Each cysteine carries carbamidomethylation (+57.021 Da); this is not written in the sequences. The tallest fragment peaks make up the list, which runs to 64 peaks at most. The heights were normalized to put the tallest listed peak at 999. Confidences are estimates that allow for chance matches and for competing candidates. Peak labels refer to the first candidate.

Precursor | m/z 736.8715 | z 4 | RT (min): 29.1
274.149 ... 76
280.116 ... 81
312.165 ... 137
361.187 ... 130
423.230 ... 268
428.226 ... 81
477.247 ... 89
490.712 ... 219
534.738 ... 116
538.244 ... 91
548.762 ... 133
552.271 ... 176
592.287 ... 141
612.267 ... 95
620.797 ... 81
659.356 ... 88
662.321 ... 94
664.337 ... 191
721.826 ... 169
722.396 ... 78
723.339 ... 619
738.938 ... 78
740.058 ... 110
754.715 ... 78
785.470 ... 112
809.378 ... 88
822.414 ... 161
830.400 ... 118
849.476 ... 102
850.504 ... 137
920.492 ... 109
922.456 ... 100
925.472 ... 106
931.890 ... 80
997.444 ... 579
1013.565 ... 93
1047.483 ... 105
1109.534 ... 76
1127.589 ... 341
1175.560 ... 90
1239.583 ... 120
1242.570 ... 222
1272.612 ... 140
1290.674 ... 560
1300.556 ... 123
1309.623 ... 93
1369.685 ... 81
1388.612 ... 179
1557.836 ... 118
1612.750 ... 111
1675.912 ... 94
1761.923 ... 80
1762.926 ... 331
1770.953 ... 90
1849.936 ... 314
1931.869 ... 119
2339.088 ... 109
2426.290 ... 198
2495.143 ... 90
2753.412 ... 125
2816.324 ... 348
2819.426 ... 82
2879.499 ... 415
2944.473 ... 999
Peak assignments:
* 361.187 = b7++
* 423.230 = b4-NH3
* 490.712 = b9-NH3++
* 548.762 = b10++
* 552.271 = b16+++
* 612.267 = b12-NH3++
* 620.797 = b12++
* 664.337 = b6
* 722.396 = y6
* 850.504 = y7
* 997.444 = b9
* 1013.565 = y8
* 1127.589 = y9
* 1290.674 = y10
* 1557.836 = y13
* 1761.923 = y15
* 1931.869 = b18
* 2816.324 = y25
* 2944.473 = precursor
Top candidate: KPDVSHGEM[Oxidation]VSGFGPIYNYKDTIVFK (0.99)
Modified residues: oxidation on M9 | Elemental formula: C135H202N32O40S | Calculated monoisotopic mass: 2943.4477 Da | Backbone bonds with an ion: 13 of 25 | Protein match: C4b-binding protein alpha chain (C4BPA, P04003) | Protein positions: 241-266 | Precursor neutral mass: 2943.457 Da

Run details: The biological source of the sample is Homo sapiens. Leaflet tissue homogenised in T-PER with protease inhibitors, acetone precipitation, urea, DTT/iodoacetamide, trypsin digestion, C18 ZipTip desalting; nanoUHPLC C18 (Bruker Fifteen column), timsTOF Pro DDA-PASEF, positive mode. Peptides were produced with trypsin as the protease.